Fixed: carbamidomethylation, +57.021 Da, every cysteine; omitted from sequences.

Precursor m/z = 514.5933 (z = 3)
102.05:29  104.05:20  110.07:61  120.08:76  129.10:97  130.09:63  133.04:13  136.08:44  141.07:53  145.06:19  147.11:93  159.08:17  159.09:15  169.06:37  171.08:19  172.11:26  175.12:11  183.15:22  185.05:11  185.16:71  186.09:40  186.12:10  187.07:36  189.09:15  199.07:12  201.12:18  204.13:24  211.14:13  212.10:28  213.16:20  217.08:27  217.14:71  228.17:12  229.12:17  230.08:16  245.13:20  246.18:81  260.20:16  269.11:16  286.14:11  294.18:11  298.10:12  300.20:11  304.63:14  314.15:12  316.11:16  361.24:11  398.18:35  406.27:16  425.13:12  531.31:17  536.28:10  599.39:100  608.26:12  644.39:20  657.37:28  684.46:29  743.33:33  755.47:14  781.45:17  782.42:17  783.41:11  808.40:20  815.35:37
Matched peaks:
147.11,y1
246.18,y2
531.31,y5
781.45,y7
186.09,b2
129.10,y1-H2O
130.09,y1-NH3
228.17,y2-H2O
169.06,b2-NH3
298.10,b3-NH3
286.14,internal IGD
102.05,imm E
104.05,imm M
110.07,imm H
Sequence: ANESEVMHIIGDVK 0.90
Chemical formula: C65H108N18O23S | Monoisotopic mass: 1540.7555 Da | Precursor mass error: +1.6 ppm | Matched intensity: 32% | Bonds covered: 5 of 13 | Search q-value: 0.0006 | Residues whose order the peaks leave open: A1-N2, E3-M7, H8-I9, I10-D12

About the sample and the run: Protease for the digest: trypsin. MS used: Q Exactive. Where isotope peaks gave a fragment's charge, it was converted to its singly charged m/z.